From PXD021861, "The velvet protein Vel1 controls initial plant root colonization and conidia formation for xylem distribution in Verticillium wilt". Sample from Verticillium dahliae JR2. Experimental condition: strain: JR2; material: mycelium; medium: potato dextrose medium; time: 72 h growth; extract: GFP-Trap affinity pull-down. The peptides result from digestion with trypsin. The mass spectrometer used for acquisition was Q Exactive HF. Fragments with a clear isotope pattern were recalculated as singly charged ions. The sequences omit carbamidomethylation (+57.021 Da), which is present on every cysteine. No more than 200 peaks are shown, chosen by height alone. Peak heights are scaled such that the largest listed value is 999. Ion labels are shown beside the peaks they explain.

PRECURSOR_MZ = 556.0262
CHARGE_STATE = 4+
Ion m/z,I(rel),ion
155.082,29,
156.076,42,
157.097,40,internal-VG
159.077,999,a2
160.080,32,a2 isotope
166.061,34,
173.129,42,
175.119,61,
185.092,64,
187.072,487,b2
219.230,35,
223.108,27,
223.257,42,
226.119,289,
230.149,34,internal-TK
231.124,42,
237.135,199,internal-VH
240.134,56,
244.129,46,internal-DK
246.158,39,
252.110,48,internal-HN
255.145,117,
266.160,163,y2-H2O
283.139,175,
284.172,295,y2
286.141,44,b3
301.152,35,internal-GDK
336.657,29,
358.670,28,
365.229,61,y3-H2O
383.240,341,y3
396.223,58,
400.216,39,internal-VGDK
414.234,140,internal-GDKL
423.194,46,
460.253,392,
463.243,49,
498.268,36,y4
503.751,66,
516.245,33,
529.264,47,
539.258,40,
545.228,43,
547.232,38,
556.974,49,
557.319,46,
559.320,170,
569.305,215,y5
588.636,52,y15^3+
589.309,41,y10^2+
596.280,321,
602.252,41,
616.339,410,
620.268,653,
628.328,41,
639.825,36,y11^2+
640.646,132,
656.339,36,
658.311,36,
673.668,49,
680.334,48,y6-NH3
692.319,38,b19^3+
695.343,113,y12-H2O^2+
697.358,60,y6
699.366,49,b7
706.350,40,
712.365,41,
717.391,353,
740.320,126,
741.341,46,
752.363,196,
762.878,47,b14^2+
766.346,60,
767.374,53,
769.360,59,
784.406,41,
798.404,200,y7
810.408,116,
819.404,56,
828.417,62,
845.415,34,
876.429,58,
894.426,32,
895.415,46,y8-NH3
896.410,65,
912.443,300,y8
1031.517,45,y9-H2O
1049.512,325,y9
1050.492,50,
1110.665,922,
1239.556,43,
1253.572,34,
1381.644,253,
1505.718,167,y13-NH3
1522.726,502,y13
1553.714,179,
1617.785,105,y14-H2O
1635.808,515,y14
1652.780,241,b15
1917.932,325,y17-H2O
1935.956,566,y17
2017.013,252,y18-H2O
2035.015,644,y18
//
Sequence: DAVGDKLDETKHNTQADVHK
Chance of being right: 99%
Modifications: none
Chemical formula: C92H149N29O35
Monoisotopic mass: 2220.0771 Da
Share of listed intensity explained: 54%
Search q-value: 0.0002
Protein match: Glucose-repressible protein (BJF96_g1474, A0A2J8DG17)
Order taken from the database: D1-A2, G4-D5, D8-E9